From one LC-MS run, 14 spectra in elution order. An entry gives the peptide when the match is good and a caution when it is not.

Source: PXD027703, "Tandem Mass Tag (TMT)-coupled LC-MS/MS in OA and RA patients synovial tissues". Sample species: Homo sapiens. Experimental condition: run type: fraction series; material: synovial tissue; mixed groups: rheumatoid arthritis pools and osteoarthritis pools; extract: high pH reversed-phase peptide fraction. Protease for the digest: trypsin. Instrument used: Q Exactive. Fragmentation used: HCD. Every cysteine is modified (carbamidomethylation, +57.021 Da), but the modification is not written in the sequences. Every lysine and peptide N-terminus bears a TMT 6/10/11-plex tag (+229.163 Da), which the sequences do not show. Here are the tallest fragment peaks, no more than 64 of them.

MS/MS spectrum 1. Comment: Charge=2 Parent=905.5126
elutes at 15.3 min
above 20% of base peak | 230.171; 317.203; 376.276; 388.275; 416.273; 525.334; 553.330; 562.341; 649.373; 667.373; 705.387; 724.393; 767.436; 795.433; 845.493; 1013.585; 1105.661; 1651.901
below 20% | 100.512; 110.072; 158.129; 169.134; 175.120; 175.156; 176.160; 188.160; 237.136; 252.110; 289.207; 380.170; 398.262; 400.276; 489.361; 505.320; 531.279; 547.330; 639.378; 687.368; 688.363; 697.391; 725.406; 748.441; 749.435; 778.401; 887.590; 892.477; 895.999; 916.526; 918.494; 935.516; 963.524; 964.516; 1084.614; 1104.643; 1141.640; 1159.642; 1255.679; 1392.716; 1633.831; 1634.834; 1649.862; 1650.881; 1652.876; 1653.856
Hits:
1. SVHNGAPAPVSGEK as its M+2 isotope, near certain
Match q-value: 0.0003
Peak assignments: 376.276 is y1 | 505.320 is y2 | 562.341 is y3 | 649.373 is y4 | 748.441 is y5 | 845.493 is y6 | 916.526 is y7 | 1013.585 is y8 | 1084.614 is y9 | 1141.640 is y10 | 1255.679 is y11 | 317.203 is b1 | 416.273 is b2 | 553.330 is b3 | 667.373 is b4 | 724.393 is b5 | 795.433 is b6 | 892.477 is b7 | 963.524 is b8 | 1159.642 is b10 | 688.363 is y12-NH3²⁺ | 398.262 is b2-H2O | 778.401 is b6-NH3 | 289.207 is a1 | 388.275 is a2 | 525.334 is a3 | 639.378 is a4 | 767.436 is a6 | 895.999 is parent-NH3²⁺ | 237.136 is VH internal | 252.110 is HN internal | 380.170 is HNGA internal | 110.072 is immonium H | 230.171 is intact tag

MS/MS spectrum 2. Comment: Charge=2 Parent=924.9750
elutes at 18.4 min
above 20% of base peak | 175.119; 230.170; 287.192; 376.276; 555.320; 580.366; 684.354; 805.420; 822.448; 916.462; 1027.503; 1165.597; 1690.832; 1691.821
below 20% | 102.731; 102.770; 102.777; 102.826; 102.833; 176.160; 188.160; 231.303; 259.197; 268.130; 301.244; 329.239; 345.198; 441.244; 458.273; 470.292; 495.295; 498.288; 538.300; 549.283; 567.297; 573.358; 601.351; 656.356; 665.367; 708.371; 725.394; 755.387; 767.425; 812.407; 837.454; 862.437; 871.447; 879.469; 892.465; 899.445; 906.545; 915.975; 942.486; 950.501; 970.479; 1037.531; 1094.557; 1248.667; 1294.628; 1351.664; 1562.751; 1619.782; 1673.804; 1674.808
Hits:
1. GPNGEAGSAGPP[Oxidation]GPP[Oxidation]GLR, likely
Peak assignments: 175.119 is y1 | 458.273 is y4 | 555.320 is y5 | 725.394 is y7 | 822.448 is y8 | 879.469 is y9 | 950.501 is y10 | 1037.531 is y11 | 1094.557 is y12 | 1165.597 is y13 | 1351.664 is y15 | 1562.751 is y17 | 287.192 is b1 | 498.288 is b3 | 684.354 is b5 | 755.387 is b6 | 812.407 is b7 | 899.445 is b8 | 970.479 is b9 | 1027.503 is b10 | 1294.628 is b13 | 1674.808 is b17 | 441.244 is y4-NH3 | 538.300 is y5-NH3 | 708.371 is y7-NH3 | 805.420 is y8-NH3 | 862.437 is y9-NH3 | 259.197 is a1 | 470.292 is a3 | 656.356 is a5 | 871.447 is a8 | 942.486 is a9 | 915.975 is parent-H2O²⁺ | 916.462 is parent-NH3²⁺ | 268.130 is GPP[Oxidation] internal | 230.170 is intact tag

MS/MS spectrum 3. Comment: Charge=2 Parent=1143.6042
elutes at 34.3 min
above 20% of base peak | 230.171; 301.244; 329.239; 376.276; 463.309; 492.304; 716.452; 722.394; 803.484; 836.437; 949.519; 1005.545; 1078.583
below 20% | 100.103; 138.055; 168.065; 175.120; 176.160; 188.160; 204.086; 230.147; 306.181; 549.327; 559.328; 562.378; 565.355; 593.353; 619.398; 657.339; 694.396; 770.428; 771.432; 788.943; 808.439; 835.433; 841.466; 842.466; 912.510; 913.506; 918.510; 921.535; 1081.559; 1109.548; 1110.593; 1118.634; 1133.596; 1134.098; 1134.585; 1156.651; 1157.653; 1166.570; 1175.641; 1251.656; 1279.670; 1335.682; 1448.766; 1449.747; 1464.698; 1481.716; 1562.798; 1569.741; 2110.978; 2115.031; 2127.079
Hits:
1. VYTENICGLSDSPGVSK as its M+2 isotope, near certain
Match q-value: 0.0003
Peak assignments: 376.276 is y1 | 463.309 is y2 | 562.378 is y3 | 619.398 is y4 | 716.452 is y5 | 803.484 is y6 | 918.510 is y7 | 1005.545 is y8 | 1118.634 is y9 | 1175.641 is y10 | 1335.682 is y11 | 1448.766 is y12 | 1562.798 is y13 | 329.239 is b1 | 492.304 is b2 | 593.353 is b3 | 722.394 is b4 | 836.437 is b5 | 949.519 is b6 | 1109.548 is b7 | 1166.570 is b8 | 1481.716 is b11 | 1464.698 is b11-NH3 | 301.244 is a1 | 565.355 is a3 | 694.396 is a4 | 808.439 is a5 | 1081.559 is a7 | 1133.596 is parent-H2O²⁺ | 1134.098 is parent-NH3²⁺ | 230.171 is intact tag

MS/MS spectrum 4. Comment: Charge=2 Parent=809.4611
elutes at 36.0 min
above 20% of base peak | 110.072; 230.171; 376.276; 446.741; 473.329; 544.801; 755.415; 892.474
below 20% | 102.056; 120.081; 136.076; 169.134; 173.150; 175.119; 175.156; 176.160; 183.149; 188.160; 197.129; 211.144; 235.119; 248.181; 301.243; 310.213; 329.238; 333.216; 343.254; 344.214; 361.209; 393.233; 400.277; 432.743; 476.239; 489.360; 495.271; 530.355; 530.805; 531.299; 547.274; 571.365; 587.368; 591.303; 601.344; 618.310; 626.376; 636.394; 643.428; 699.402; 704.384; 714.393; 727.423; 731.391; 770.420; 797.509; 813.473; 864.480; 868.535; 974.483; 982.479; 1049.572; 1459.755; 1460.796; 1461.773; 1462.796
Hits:
1. MDAAIQDLGPK as its M+1 isotope, near certain
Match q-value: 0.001
Peak assignments: 376.276 is y1 | 473.329 is y2 | 530.355 is y3 | 643.428 is y4 | 361.209 is b1 | 476.239 is b2 | 547.274 is b3 | 618.310 is b4 | 731.391 is b5 | 974.483 is b7 | 333.216 is a1 | 230.171 is intact tag

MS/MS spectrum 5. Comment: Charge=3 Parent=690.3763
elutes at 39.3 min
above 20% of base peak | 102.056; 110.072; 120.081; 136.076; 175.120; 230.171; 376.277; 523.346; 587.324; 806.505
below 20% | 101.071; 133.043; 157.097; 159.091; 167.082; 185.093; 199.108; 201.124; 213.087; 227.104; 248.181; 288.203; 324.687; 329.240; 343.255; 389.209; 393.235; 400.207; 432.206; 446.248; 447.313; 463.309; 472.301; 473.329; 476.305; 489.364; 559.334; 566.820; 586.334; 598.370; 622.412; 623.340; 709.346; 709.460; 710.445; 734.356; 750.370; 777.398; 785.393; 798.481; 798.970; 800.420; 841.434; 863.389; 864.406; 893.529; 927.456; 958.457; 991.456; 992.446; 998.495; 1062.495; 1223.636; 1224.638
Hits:
1. LEDM[Oxidation]EQALSPSVFK as its M+1 isotope, near certain
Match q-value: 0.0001
Peak assignments: 376.277 is y1 | 523.346 is y2 | 622.412 is y3 | 806.505 is y5 | 893.529 is y6 | 343.255 is b1 | 472.301 is b2 | 587.324 is b3 | 734.356 is b4 | 863.389 is b5 | 991.456 is b6 | 1062.495 is b7 | 927.456 is b6-CH4SO | 998.495 is b7-CH4SO | 559.334 is a3 | 101.071 is immonium Q | 102.056 is immonium E | 120.081 is immonium F | 230.171 is intact tag

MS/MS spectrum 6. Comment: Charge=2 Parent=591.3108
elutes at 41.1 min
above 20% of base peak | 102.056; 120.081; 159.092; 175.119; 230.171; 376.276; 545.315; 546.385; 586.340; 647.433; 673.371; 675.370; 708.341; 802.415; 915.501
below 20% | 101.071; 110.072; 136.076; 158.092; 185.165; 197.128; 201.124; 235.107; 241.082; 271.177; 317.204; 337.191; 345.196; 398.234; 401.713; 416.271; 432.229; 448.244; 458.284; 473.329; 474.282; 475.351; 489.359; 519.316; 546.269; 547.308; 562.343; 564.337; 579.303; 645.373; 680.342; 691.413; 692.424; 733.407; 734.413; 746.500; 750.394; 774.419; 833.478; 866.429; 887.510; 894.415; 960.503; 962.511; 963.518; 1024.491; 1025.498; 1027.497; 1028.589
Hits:
1. SDFEWLR, likely
Peak assignments: 175.119 is y1 | 474.282 is y3 | 750.394 is y5 | 317.204 is b1 | 432.229 is b2 | 579.303 is b3 | 708.341 is b4 | 894.415 is b5 | 158.092 is y1-NH3 | 271.177 is y2-NH3 | 680.342 is a4 | 866.429 is a5 | 102.056 is immonium E | 120.081 is immonium F | 159.092 is immonium W | 230.171 is intact tag

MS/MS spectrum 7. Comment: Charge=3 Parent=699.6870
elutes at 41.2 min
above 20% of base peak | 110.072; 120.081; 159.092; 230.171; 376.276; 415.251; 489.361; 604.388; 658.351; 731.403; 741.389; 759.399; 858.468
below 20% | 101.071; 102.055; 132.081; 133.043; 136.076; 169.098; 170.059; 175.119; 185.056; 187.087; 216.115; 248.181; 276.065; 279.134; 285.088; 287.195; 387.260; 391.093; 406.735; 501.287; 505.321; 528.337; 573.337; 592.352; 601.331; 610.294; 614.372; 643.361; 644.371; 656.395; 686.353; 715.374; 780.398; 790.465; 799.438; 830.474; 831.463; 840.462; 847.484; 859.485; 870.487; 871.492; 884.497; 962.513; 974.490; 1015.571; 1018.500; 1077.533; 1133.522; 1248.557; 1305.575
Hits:
1. GQWGTVCDDGWDIK as its M+2 isotope, near certain
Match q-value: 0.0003
Peak assignments: 376.276 is y1 | 489.361 is y2 | 604.388 is y3 | 790.465 is y4 | 847.484 is y5 | 962.513 is y6 | 287.195 is b1 | 415.251 is b2 | 601.331 is b3 | 658.351 is b4 | 759.399 is b5 | 858.468 is b6 | 1018.500 is b7 | 1133.522 is b8 | 1248.557 is b9 | 1305.575 is b10 | 741.389 is b5-H2O | 840.462 is b6-H2O | 387.260 is a2 | 573.337 is a3 | 731.403 is a5 | 830.474 is a6 | 276.065 is CD internal | 391.093 is CDD internal | 101.071 is immonium Q | 133.043 is immonium C(cam) | 159.092 is immonium W | 230.171 is intact tag

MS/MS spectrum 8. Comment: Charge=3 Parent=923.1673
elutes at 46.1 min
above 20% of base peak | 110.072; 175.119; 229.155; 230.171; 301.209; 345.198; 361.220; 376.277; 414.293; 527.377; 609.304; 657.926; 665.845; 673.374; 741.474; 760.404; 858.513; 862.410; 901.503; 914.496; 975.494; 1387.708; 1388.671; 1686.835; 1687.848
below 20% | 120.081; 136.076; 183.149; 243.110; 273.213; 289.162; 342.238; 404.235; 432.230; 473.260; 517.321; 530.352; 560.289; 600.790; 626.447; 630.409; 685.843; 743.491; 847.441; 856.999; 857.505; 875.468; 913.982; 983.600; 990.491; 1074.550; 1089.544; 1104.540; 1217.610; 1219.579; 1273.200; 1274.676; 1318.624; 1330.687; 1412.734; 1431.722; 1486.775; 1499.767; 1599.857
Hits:
1. QDSLSSQNQLGVLPLSWDIPELV, very likely
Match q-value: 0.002
Peak assignments: 473.260 is b2 | 560.289 is b3 | 673.374 is b4 | 760.404 is b5 | 847.441 is b6 | 975.494 is b7 | 1089.544 is b8 | 1217.610 is b9 | 1330.687 is b10 | 1387.708 is b11 | 1486.775 is b12 | 1599.857 is b13 | 230.171 is intact tag

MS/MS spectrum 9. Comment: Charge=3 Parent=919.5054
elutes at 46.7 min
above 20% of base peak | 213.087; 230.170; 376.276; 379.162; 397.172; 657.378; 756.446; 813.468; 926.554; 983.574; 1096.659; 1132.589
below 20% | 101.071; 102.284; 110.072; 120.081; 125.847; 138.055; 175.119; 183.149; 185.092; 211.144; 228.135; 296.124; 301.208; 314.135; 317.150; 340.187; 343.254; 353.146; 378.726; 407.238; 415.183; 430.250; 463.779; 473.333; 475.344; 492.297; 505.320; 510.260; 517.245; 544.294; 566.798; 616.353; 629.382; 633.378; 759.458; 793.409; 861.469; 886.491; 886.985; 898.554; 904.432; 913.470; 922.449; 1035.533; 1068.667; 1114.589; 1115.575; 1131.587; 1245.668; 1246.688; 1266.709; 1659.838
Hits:
1. AENIVGLGLPDTTIPIECQEK as its M+1 isotope, near certain
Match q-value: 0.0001
Peak assignments: 376.276 is y1 | 505.320 is y2 | 633.378 is y3 | 793.409 is y4 | 922.449 is y5 | 1035.533 is y6 | 1132.589 is y7 | 566.798 is y7²⁺ | 1245.668 is y8 | 1659.838 is y12 | 301.208 is b1 | 430.250 is b2 | 544.294 is b3 | 657.378 is b4 | 756.446 is b5 | 813.468 is b6 | 926.554 is b7 | 983.574 is b8 | 1096.659 is b9 | 616.353 is y3-NH3 | 904.432 is y5-H2O | 629.382 is a4 | 898.554 is a7 | 1068.667 is a9 | 183.149 is LP-CO internal | 185.092 is PD-CO internal | 211.144 is LP internal | 213.087 is PD internal | 228.135 is NI internal | 296.124 is PDT-H2O internal | 314.135 is PDT internal | 340.187 is PIE internal | 415.183 is PDTT internal | 101.071 is immonium Q | 230.170 is intact tag

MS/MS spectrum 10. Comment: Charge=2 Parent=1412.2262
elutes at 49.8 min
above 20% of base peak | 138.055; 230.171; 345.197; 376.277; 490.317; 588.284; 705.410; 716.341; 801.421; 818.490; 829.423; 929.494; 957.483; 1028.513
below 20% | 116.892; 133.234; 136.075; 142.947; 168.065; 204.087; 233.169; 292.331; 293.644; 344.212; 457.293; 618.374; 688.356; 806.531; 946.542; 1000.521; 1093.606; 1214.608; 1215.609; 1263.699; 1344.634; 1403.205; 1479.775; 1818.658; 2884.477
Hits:
1. DQDQLQAWESEGLFQISQNK as its M+1 isotope, near certain
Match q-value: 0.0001
Peak assignments: 376.277 is y1 | 490.317 is y2 | 618.374 is y3 | 705.410 is y4 | 818.490 is y5 | 946.542 is y6 | 1093.606 is y7 | 1479.775 is y11 | 345.197 is b1 | 588.284 is b3 | 716.341 is b4 | 829.423 is b5 | 957.483 is b6 | 1028.513 is b7 | 1214.608 is b8 | 1000.521 is a7 | 1403.205 is parent-NH3²⁺ | 230.171 is intact tag | 1215.609 is b8+i

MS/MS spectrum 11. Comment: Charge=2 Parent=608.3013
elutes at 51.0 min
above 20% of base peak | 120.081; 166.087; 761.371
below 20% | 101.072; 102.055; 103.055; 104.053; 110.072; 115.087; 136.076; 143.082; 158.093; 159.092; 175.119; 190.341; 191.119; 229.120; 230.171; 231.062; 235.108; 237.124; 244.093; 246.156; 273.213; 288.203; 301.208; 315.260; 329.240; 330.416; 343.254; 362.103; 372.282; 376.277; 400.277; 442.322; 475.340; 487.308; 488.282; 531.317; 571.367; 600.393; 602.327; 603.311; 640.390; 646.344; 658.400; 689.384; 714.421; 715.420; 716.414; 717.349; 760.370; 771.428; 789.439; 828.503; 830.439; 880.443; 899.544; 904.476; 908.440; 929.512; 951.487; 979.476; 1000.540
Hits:
1. AVMDDFAAF, near certain
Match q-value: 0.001
Peak assignments: 166.087 is y1 | 237.124 is y2 | 301.208 is b1 | 400.277 is b2 | 531.317 is b3 | 646.344 is b4 | 761.371 is b5 | 908.440 is b6 | 979.476 is b7 | 273.213 is a1 | 372.282 is a2 | 880.443 is a6 | 951.487 is a7 | 115.087 is AA-CO internal | 143.082 is AA internal | 231.062 is DD internal | 362.103 is MDD internal | 104.053 is immonium M | 120.081 is immonium F | 230.171 is intact tag

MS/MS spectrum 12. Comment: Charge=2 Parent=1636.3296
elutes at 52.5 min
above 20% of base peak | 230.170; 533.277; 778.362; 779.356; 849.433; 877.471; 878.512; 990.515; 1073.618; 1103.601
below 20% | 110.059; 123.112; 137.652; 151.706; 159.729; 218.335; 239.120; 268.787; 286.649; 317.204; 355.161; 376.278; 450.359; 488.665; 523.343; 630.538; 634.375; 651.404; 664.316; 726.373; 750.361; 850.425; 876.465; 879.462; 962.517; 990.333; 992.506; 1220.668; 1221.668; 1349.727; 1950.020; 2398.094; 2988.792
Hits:
1. SSEMNVLIPTEGGDFNEFPVPEQFK as its M+2 isotope, very likely
2. SSEMNVLIPTEGGDFN[Deamidated]EFPVPEQFK as its M+1 isotope, long shot
Either deamidation, or the instrument picked a heavier isotope.
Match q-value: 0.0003
Peak assignments (best match): 376.278 is y1 | 523.343 is y2 | 651.404 is y3 | 1073.618 is y7 | 1220.668 is y8 | 1349.727 is y9 | 317.204 is b1 | 533.277 is b3 | 664.316 is b4 | 778.362 is b5 | 990.515 is b7 | 1103.601 is b8 | 634.375 is y3-NH3 | 750.361 is a5 | 962.517 is a7 | 355.161 is PEQ internal | 230.170 is intact tag | 1221.668 is y8+i

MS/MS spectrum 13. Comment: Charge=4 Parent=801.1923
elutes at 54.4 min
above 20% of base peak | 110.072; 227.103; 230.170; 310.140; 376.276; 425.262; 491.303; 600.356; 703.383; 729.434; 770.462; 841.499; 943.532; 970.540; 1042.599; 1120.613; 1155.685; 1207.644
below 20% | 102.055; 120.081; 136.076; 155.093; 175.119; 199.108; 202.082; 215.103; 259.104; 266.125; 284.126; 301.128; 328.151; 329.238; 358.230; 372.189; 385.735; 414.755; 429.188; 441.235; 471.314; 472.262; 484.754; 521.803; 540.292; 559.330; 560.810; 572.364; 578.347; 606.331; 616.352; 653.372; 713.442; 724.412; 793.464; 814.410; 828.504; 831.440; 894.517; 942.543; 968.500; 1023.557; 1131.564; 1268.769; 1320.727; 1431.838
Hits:
1. AGLELGAEPETIVNSGLISPEGLAIDHIR as its M+1 isotope, near certain
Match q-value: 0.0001
Peak assignments: 175.119 is y1 | 425.262 is y3 | 540.292 is y4 | 653.372 is y5 | 724.412 is y6 | 894.517 is y8 | 1023.557 is y9 | 1120.613 is y10 | 560.810 is y10²⁺ | 1207.644 is y11 | 1320.727 is y12 | 358.230 is b2 | 471.314 is b3 | 600.356 is b4 | 713.442 is b5 | 770.462 is b6 | 841.499 is b7 | 970.540 is b8 | 943.532 is y18-H2O²⁺ | 572.364 is a4 | 942.543 is a8 | 199.108 is EP-CO internal | 202.082 is NS internal | 227.103 is EP internal | 259.104 is NSG internal | 284.126 is PEG internal | 310.140 is PET-H2O internal | 328.151 is PET internal | 372.189 is NSGL internal | 441.235 is PETI internal | 102.055 is immonium E | 110.072 is immonium H | 230.170 is intact tag

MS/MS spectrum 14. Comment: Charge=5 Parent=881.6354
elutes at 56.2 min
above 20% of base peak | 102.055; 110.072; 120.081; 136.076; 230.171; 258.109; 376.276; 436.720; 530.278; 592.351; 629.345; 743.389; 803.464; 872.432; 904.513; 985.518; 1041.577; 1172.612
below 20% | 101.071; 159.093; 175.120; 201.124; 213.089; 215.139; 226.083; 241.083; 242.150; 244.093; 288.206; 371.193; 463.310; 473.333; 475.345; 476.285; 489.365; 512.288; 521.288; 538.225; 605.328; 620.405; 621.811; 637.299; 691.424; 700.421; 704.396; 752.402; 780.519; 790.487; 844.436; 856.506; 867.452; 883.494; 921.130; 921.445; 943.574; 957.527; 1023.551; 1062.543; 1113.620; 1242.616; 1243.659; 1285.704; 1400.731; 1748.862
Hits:
1. NADVNELQEIASEPDSTHVYNVAEFDLMHTVVESLTR as its M+2 isotope, very likely
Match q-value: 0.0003
Peak assignments: 175.120 is y1 | 476.285 is y4 | 605.328 is y5 | 704.396 is y6 | 803.464 is y7 | 904.513 is y8 | 1041.577 is y9 | 521.288 is y9²⁺ | 1172.612 is y10 | 1285.704 is y11 | 1400.731 is y12 | 530.278 is b3 | 629.345 is b4 | 743.389 is b5 | 872.432 is b6 | 985.518 is b7 | 1242.616 is b9 | 1023.551 is y9-H2O | 512.288 is y9-H2O²⁺ | 844.436 is a6 | 957.527 is a7 | 201.124 is TV internal | 213.089 is PD internal | 215.139 is LT internal | 226.083 is NE-H2O internal | 242.150 is LQ internal | 244.093 is NE internal | 258.109 is QE internal | 371.193 is ELQ internal | 538.225 is PDSTH internal | 637.299 is PDSTHV internal | 101.071 is immonium Q | 102.055 is immonium E | 110.072 is immonium H | 120.081 is immonium F | 136.076 is immonium Y | 230.171 is intact tag